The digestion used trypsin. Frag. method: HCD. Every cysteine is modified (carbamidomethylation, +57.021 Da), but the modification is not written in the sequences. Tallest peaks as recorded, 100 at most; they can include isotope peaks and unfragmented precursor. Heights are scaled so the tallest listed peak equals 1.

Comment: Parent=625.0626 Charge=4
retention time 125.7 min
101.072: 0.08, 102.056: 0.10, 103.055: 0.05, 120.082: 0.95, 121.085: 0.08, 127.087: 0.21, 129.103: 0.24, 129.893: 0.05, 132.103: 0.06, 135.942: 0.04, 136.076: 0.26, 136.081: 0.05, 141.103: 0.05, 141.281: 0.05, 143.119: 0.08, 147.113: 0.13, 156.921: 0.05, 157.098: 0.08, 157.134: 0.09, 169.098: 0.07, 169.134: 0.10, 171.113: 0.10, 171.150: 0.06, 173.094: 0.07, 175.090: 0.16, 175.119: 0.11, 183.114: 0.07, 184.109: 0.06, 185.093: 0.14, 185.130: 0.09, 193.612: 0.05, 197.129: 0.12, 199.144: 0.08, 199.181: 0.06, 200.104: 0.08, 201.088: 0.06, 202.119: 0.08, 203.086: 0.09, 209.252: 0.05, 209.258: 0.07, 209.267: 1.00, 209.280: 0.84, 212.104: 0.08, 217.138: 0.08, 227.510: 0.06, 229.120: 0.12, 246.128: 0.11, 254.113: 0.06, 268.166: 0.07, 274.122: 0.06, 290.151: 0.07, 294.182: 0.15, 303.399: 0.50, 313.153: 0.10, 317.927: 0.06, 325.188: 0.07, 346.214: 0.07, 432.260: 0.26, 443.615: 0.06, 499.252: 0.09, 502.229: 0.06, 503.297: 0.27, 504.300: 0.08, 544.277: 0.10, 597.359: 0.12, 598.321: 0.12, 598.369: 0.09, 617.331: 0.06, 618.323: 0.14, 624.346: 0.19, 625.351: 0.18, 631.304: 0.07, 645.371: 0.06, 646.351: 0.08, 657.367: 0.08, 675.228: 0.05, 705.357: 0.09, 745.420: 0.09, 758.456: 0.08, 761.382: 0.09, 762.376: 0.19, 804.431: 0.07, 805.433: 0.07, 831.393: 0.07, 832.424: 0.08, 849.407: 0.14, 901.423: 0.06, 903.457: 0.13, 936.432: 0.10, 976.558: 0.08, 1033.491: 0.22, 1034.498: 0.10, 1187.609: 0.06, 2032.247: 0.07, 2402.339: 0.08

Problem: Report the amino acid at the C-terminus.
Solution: Arginine, i.e. R.

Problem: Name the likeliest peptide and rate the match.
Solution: VAAEQVYAAFALTEPSSGSDAGSIR (firm, 99%)

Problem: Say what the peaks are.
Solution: 101.072 is Q immonium | 102.056 is E immonium | 120.082 is F immonium | 121.085 is F immonium isotope | 136.076 is Y immonium | 143.119 is a(2) | 171.113 is b(2) | 175.119 is y(1) | 290.151 is internal-AAF | 432.260 is y(4) | 499.252 is b(5) | 503.297 is y(5) | 504.300 is y(5) isotope | 598.321 is b(6) | 618.323 is y(6) | 705.357 is y(7) | 761.382 is b(7) | 762.376 is y(8) | 804.431 is a(8) | 831.393 is y(9)-H2O | 832.424 is b(8) | 849.407 is y(9) | 903.457 is b(9) | 936.432 is y(10) | 1033.491 is y(11) | 1034.498 is y(11) isotope

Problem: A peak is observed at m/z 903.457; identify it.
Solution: At m/z 903.457: b(9), corresponding to the first 9 residues (VAAEQVYAA), charge 1+.

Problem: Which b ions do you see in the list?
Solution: b2, b5, b6, b7, b8 and b9.